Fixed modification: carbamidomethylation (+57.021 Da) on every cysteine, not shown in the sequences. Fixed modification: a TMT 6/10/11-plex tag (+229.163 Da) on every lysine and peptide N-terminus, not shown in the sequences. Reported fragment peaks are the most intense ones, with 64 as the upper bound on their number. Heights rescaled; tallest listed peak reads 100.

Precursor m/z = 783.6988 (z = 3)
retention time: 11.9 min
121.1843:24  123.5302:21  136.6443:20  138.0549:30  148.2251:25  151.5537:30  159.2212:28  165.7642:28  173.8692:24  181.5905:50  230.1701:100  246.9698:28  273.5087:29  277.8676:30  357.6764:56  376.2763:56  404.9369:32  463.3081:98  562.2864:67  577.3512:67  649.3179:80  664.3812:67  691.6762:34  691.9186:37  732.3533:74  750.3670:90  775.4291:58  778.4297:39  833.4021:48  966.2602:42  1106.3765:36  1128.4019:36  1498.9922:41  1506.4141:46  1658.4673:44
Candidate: MSGGSTM[+15.9949]SSGGGNTNNSNSK (0.90)
Monoisotopic mass: 2348.0738 Da; Mass error: +0.3 ppm; Bond coverage: 8 of 19; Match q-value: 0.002; Protein match: Ldb1 protein (Ldb1, B2RYF3); Position in protein: 359-378
Ion assignments: 230.1701: intact tag, 376.2763: y1, 463.3081: y2, 562.2864: b4, 577.3512: y3, 649.3179: b5, 664.3812: y4, 732.3533: b6-H2O, 750.3670: b6, 778.4297: y5, 833.4021: b7-CH4SO

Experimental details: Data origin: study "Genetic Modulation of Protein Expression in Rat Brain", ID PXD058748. The origin of the sample is Rattus norvegicus. Digestion: trypsin. Instrument: Orbitrap Fusion; fragmentation: HCD.